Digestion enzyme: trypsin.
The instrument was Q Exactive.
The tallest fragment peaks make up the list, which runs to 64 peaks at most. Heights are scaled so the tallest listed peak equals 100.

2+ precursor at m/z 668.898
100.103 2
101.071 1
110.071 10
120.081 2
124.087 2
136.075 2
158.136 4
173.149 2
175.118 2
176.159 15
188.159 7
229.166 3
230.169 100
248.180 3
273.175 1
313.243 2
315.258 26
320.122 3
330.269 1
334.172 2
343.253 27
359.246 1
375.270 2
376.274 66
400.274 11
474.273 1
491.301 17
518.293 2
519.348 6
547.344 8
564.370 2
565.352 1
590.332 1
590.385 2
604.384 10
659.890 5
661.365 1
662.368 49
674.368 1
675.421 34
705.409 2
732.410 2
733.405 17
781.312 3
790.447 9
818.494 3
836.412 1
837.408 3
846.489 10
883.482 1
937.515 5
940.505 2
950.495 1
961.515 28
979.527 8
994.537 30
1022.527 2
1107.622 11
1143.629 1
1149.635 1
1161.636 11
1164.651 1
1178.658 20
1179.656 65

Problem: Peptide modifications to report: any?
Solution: Yes. The peptide carries the following: a TMT 6/10/11-plex tag on the N-terminus and a TMT 6/10/11-plex tag on K8.

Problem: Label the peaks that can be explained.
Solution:
230.169: cleaved tag
376.274: y1
662.368: b4
675.421: y4
994.537: y7
961.515: b7
343.253: b1
315.258: a1
491.301: y2
733.405: b5
400.274: b2
846.489: b6
604.384: y3
790.447: y5
547.344: b3
519.348: a3
659.890: p-18^2
937.515: y6
818.494: a6
320.122: internal GFD
120.081: imm F
705.409: a5
474.273: y2-17
359.246: y1-17

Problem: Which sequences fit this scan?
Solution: (+229.16)-IGFDAIDK(+229.16)
Match confidence: 0.99
Alternative assignments: nothing close